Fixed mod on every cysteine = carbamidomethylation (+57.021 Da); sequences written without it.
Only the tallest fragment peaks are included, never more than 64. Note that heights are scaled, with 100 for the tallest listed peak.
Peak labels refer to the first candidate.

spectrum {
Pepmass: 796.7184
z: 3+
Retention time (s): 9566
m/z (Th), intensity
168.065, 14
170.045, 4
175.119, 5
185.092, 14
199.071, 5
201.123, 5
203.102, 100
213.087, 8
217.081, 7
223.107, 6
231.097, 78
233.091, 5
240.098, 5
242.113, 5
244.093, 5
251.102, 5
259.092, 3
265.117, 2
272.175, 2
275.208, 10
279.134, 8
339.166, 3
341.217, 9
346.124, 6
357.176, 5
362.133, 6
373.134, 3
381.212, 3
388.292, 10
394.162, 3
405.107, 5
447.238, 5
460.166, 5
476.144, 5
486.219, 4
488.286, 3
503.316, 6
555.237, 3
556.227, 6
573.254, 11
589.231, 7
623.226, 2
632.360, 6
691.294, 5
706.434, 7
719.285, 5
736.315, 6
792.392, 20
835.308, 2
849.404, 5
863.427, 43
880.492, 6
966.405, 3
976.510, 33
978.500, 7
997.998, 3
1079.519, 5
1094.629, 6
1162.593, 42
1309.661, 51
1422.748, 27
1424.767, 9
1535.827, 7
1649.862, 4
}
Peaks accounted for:
* 275.208 = y2 +KK
* 388.292 = y3 +L
* 503.316 = y4 +D
* 632.360 = y5 +E
* 792.392 = y6 +C
* 863.427 = y7 +A
* 976.510 = y8 +L
* 1162.593 = y9 +W
* 1309.661 = y10 +F
* 1422.748 = y11 +L
* 1535.827 = y12 +L
* 1649.862 = y13 +N
* 997.998 = y16²⁺ +SEE
* 1079.519 = y17²⁺ +Y
* 231.097 = b2 +TE
* 394.162 = b3 +Y
* 966.405 = b8
* 213.087 = b2-H2O
* 835.308 = b7-H2O
* 203.102 = a2
* 199.071 = int SE-H2O
* 217.081 = int SE
* 223.107 = int YS-CO
* 233.091 = int YS-H2O
* 244.093 = int EN
* 251.102 = int YS
* 259.092 = int EE
* 339.166 = int ENL-H2O
* 341.217 = int NLL
* 346.124 = int SEE
* 357.176 = int ENL
* 373.134 = int EEN
* 405.107 = int CED
* 447.238 = int LFW
* 460.166 = int SEEN
* 476.144 = int ACED
* 486.219 = int EENL
* 488.286 = int NLLF
Best match: TEYSEENLLFWLACEDLKK
Confidence: confident, 99%
Alternative assignments: none found
Modified residues: only the fixed ones; Elemental formula: C108H162N24O35S; Theoretical neutral mass: 2387.1355 Da; Precursor mass error: -0.9 ppm; Explained intensity: 78%; Protein match: Regulator of G-protein signaling 17 (Rgs17, Q9QZB0); Species: Mus musculus

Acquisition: Organism: Mus musculus. Sample conditions: material: whole brain lysate immunoprecipitate; treatment: anti-Gαo IP, GDP; dose: 100 µM nucleotide; extract: gel plug in-gel tryptic digest. Digestion was done with trypsin. Spectra from Q Exactive Plus.